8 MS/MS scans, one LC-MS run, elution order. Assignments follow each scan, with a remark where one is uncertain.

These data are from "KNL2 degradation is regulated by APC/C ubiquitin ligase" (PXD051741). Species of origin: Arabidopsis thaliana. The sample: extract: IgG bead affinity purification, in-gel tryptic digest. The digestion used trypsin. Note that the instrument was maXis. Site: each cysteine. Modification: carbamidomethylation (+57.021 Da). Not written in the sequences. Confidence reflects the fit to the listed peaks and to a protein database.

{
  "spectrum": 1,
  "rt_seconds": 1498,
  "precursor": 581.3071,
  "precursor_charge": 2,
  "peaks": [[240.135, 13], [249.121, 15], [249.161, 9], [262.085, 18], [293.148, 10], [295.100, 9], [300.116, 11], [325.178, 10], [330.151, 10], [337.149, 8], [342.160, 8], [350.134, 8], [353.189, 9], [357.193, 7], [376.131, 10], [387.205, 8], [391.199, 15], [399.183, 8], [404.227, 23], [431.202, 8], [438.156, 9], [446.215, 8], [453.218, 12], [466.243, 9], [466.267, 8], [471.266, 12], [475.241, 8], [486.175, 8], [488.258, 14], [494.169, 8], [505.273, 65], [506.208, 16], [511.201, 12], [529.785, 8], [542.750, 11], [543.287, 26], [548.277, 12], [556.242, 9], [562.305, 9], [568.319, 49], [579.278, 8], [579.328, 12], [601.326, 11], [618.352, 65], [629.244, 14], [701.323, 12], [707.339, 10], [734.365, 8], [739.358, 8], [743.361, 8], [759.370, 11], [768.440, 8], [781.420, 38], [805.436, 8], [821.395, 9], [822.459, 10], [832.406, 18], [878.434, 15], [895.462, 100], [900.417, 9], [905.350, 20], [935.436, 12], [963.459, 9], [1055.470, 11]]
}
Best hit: not identified
Precursor neutral mass: 1160.600 Da

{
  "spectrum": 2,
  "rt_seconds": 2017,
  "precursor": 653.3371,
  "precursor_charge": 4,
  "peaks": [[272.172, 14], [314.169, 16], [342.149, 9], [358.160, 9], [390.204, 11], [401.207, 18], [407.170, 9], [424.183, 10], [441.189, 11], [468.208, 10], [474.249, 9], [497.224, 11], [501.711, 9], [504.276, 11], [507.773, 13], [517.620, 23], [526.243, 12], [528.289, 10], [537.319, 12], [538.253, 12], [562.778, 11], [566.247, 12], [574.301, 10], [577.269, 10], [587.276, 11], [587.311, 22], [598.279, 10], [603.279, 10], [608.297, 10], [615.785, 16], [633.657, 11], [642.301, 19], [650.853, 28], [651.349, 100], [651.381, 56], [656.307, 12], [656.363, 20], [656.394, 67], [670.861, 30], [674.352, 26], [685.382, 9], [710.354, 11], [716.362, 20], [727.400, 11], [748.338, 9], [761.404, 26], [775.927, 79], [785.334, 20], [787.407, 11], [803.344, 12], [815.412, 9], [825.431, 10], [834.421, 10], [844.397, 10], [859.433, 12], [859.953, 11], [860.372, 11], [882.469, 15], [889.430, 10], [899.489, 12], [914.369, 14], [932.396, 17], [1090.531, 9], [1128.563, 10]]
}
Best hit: none found
Precursor neutral mass: 2609.319 Da

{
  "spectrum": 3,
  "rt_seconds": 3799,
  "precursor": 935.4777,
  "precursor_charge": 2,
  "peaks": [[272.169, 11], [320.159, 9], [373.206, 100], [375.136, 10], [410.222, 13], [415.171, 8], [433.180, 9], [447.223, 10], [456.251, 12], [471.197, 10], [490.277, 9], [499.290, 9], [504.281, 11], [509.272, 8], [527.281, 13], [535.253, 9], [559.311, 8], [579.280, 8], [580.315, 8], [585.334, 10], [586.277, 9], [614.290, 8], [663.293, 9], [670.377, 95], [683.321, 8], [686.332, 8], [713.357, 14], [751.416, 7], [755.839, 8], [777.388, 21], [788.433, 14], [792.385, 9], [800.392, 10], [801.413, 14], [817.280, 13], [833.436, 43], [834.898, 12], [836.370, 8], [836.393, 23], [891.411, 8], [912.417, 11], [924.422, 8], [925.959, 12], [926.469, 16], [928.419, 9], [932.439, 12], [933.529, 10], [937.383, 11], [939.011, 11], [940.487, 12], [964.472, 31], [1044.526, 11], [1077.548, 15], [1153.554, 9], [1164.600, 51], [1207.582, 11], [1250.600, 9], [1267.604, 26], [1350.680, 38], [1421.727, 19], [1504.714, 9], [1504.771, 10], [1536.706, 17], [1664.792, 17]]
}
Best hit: not identified
Precursor neutral mass: 1868.941 Da

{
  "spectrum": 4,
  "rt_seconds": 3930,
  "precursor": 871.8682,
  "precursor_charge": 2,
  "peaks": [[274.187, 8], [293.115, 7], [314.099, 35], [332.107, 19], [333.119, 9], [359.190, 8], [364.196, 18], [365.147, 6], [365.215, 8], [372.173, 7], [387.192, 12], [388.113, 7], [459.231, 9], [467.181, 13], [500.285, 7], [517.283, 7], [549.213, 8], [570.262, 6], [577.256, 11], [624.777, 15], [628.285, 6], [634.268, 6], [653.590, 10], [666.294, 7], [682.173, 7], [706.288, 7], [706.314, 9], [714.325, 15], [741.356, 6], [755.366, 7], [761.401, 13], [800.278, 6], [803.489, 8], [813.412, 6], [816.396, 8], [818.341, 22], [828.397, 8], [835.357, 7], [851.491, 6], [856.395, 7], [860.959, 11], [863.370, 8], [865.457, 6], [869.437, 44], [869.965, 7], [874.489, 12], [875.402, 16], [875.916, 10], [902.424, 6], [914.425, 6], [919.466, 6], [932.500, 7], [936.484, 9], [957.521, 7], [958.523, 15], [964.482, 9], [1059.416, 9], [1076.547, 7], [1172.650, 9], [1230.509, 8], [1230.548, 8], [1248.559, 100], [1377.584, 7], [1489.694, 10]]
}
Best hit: DSEYPSFVFDDYMK
Assignment confidence: 0.60
Lower-ranked matches: none found
Precursor neutral mass: 1741.722 Da
Ions assigned: [(818.341, "y6"), (1248.559, "y10"), (624.777, "y10^2+"), (706.314, "y11^2+"), (332.107, "b3"), (1230.548, "y10-18"), (314.099, "b3-18"), (863.370, "precursor-17^2+")]

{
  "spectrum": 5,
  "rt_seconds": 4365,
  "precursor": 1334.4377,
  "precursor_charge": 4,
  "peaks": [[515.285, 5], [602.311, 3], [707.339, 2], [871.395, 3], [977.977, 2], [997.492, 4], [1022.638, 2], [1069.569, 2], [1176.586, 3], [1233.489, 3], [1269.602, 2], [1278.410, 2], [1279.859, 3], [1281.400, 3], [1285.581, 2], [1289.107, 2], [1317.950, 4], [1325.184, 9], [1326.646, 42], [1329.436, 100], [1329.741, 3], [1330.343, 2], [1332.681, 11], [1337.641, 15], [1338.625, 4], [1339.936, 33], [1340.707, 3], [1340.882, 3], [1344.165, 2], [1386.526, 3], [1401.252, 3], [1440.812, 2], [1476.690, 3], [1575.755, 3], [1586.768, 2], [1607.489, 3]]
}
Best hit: not identified
Precursor neutral mass: 5333.722 Da

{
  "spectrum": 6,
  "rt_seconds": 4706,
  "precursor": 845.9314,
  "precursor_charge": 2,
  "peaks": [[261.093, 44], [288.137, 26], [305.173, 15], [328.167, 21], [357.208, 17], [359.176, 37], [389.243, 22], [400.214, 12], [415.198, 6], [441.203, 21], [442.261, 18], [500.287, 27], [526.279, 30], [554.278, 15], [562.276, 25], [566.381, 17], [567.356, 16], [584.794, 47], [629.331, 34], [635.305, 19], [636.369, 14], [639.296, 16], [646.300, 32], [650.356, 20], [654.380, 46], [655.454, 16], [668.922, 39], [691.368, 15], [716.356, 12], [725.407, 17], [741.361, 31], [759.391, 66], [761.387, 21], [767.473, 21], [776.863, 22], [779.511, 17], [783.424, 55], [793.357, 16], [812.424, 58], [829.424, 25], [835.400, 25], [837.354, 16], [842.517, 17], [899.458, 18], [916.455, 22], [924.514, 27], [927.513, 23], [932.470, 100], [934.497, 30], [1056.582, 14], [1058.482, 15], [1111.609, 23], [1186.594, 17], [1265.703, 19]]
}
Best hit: no peptide assigned
Precursor neutral mass: 1689.848 Da

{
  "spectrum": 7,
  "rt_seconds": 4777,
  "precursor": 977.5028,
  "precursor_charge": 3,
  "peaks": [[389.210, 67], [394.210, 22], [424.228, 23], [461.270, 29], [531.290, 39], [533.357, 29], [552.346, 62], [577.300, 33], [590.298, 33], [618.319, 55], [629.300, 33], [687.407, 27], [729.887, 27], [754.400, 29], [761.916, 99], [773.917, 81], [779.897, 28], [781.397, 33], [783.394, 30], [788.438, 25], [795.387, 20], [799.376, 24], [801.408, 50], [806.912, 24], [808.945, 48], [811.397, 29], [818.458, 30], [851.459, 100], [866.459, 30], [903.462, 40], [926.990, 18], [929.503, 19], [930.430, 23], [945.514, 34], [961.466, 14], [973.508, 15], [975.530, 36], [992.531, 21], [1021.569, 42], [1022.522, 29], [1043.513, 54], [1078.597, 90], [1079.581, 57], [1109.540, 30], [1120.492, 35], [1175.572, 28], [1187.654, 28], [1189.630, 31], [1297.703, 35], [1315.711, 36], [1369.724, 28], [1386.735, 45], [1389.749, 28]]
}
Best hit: unassigned
Precursor neutral mass: 2929.487 Da

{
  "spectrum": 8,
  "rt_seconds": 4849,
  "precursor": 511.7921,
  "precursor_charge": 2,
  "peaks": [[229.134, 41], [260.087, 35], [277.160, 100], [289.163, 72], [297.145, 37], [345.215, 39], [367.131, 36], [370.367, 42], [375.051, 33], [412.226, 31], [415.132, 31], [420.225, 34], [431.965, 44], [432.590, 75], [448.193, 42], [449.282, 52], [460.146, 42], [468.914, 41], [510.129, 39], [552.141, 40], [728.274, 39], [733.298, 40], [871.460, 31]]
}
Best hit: unknown
Precursor neutral mass: 1021.570 Da